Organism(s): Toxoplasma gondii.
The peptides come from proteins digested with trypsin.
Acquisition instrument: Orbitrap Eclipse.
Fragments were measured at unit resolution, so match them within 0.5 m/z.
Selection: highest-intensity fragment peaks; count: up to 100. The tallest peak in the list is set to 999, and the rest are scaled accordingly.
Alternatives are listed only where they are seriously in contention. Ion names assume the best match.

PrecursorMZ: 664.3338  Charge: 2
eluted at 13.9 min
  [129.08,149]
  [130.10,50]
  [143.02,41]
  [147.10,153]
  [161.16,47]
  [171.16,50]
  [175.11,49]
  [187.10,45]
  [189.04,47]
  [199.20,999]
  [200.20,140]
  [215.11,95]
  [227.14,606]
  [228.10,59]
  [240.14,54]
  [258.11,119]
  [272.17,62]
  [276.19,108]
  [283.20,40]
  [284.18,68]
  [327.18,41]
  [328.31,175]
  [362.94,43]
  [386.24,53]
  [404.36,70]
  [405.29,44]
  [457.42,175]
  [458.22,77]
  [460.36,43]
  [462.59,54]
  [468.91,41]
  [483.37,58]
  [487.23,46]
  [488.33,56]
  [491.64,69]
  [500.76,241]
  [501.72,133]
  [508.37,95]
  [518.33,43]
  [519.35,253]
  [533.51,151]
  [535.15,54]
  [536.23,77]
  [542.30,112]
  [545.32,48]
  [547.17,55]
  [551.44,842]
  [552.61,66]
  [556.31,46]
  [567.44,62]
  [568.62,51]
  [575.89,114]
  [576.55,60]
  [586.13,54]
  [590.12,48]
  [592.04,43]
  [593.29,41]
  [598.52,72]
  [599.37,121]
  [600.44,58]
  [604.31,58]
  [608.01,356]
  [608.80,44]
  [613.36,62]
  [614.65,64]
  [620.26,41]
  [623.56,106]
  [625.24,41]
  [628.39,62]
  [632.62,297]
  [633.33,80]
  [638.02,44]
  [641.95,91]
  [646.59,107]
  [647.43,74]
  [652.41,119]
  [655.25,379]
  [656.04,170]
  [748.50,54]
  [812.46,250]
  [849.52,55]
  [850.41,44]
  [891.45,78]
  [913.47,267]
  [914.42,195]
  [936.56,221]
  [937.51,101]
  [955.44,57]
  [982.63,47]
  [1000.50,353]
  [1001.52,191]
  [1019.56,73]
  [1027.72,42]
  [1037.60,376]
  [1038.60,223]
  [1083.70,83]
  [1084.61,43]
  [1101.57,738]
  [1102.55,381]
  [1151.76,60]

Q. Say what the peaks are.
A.
y1-H2O	129.08
y1	147.10
a2	199.20
b2	227.14
y2-H2O	258.11
y2	276.19
b3	328.31
y3	404.36
y7++	457.42
a5	488.33
y8++	500.76
y9-H2O++	542.30
y4 or y9++	551.44
y10++	608.01
y5	652.41
precursor-H2O++	655.25
y6	812.46
y7	913.47
y7 iso1	914.42
y8	1000.50
y8 iso1	1001.52
y9	1101.57
y9 iso1	1102.55

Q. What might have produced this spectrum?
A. LLTSTC[Carbamidomethyl]TM[Oxidation]KEK - 99%